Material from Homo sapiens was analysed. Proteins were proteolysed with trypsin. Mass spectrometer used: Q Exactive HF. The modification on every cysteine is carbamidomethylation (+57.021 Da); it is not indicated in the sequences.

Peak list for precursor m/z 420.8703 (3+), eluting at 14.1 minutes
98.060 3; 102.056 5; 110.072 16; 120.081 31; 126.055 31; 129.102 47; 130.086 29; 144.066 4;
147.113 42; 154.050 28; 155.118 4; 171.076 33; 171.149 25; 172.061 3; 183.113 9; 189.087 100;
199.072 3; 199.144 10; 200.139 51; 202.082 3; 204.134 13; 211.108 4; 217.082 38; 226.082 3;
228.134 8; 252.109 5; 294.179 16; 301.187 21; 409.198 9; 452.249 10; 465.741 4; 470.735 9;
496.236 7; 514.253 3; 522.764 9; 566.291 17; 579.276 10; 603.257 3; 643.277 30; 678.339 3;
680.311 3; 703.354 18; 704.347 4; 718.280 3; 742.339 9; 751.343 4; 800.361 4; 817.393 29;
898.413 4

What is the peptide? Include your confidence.
SENINHNSAFK
How sure: 0.99

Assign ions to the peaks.
- 102.056: Imm-E
- 110.072: Imm-H
- 120.081: Imm-F
- 129.102: y1-H2O
- 130.086: y1-NH3
- 147.113: y1
- 183.113: y3++
- 189.087: a2
- 199.072: b2-H2O
- 200.139: internal NI-CO
- 202.082: internal NS
- 217.082: b2
- 228.134: internal NI
- 252.109: internal NH
- 294.179: y2
- 409.198: y7++
- 452.249: y4
- 465.741: y8++
- 514.253: y9-NH3++
- 522.764: y9++
- 566.291: y5
- 703.354: y6
- 800.361: y7-NH3
- 817.393: y7

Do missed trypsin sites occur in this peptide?
No missed sites.